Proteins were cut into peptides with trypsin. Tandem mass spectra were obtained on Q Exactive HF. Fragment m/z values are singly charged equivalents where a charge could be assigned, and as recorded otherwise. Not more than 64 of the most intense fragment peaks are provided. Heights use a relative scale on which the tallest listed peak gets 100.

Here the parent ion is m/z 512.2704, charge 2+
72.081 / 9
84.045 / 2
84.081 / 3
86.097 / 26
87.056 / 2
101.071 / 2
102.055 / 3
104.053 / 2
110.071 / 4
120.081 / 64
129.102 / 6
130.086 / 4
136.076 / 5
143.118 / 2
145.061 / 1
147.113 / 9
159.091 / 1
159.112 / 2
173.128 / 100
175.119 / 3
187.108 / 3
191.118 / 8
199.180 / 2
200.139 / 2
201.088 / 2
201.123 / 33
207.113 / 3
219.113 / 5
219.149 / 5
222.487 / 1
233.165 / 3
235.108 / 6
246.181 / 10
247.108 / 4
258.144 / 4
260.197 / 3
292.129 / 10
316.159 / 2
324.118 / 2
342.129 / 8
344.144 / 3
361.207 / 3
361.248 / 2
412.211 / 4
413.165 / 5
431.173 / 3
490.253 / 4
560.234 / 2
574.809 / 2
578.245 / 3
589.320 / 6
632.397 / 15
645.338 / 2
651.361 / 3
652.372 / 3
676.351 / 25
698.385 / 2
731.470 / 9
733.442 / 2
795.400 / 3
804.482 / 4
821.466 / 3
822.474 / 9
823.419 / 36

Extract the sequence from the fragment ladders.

In neutral form, the 2+ precursor at m/z 512.2704 has a mass of 1022.526 Da.

The y series goes from the C-terminus, and its starting value is water plus a proton (19.018):
y1 147.113: +128.095 = K
y2 246.181: +99.068 = V
y3 361.207: +115.026 = D
y4 490.253: +129.046 = E
y5 589.320: +99.067 = V
y6 676.351: +87.031 = S
y7 823.419: +147.068 = F
End of the y ladder to MH+: 200.11 = a gap that could be L/I + S, or T + V

Combined: (200.11 Da)FSVEDVK. These steps give only the mass of each gap.

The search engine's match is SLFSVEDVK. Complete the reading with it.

- SL: calculated 200.116, observed 200.11
Peptide mass: 1022.528 Da (calculated).

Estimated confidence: high
Ion assignments: a(2) 173.128 | imm F 120.081 | y(7) 823.419 | b(2) 201.123 | imm L/I 86.097 | y(6) 676.351 | y(2) 246.181 | imm V 72.081 | y(1) 147.113 | y(1)-H2O 129.102 | int FS 235.108 | y(5) 589.320 | y(4) 490.253 | y(1)-NH3 130.086 | y(7)^2 412.211 | imm K-NH3 84.081 | int SVED 431.173 | int FS-CO 207.113 | int VED 344.144 | int SV 187.108 | y(3) 361.207 | imm E 102.055 | imm E-H2O 84.045 | int SV-CO 159.112